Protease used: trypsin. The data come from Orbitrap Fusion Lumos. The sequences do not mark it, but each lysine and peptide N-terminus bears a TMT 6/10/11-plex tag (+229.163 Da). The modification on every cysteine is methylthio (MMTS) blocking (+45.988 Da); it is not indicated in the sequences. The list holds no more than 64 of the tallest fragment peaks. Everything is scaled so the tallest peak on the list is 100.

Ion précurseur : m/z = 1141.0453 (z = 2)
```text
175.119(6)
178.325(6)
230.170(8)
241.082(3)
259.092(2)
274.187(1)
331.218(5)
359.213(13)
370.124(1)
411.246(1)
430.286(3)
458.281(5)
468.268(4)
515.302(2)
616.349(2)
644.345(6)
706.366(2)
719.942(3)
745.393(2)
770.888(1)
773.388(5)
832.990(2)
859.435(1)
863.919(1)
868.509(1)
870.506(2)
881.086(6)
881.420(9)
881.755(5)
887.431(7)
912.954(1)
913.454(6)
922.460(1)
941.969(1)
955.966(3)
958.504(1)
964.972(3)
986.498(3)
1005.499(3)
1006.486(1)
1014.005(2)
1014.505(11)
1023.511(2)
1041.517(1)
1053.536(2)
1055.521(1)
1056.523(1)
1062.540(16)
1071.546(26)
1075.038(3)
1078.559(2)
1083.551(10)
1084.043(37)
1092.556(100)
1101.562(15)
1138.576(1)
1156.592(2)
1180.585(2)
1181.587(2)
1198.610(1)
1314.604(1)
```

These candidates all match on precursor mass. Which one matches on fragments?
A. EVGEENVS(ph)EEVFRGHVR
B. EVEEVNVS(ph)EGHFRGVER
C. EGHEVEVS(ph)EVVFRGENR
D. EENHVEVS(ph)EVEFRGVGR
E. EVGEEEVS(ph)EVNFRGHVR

A

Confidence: 99%
Explained peaks: 359.213 = b1+, 230.170 = whole tag, 887.431 = b6+, 644.345 = b4+, 175.119 = y1+, 458.281 = b2+, 331.218 = a1+, 773.388 = b5+, 468.268 = y4+, 986.498 = b7+, 430.286 = a2+, 616.349 = a4+, 515.302 = b3+, 745.393 = a5+, 870.506 = y7+, 958.504 = a7+, 1056.523 = b8-H3PO4+ iso1, 411.246 = y3+, 1055.521 = b8-H3PO4+, 859.435 = a6+, 274.187 = y2+, 912.954 = y16-H3PO4++